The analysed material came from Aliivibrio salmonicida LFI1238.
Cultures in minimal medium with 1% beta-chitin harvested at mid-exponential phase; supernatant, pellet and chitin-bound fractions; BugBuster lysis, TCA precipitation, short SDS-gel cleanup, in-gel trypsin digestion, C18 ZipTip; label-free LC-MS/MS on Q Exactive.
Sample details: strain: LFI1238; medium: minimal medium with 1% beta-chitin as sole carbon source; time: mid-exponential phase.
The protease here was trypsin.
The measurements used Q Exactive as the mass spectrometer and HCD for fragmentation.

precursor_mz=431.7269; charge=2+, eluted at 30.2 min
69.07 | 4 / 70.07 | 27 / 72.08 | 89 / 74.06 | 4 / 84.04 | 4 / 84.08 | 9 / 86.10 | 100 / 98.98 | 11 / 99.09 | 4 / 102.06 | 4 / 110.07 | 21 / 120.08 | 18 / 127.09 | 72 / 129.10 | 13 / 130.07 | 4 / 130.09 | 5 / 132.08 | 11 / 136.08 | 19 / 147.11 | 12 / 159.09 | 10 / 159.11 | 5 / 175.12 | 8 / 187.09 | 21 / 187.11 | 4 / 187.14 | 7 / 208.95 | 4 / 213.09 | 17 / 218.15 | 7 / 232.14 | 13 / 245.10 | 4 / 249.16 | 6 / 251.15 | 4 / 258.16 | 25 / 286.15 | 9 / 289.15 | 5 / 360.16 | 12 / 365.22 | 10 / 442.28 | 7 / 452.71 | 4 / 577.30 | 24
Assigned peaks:
- 147.11: y1
- 218.15: y2
- 365.22: y3
- 577.30: y5
- 289.15: y5^2+
- 286.15: b2
- 129.10: y1-18
- 130.09: y1-17
- 258.16: a2
- 360.16: internal PDF
- 70.07: immonium P
- 72.08: immonium V
- 84.08: immonium K-17
- 120.08: immonium F
- 159.09: immonium W
Candidates, best first: {"VWPDFAK": "95%"}
Modified residues: none; Chemical formula: C43H59N9O10; Monoisotopic mass: 861.4385 Da; Error: +0.9 ppm; Intensity explained: 43%; Backbone bonds with an ion: 4 of 6; Protein match: Ribonuclease E (rne, B6EIZ2)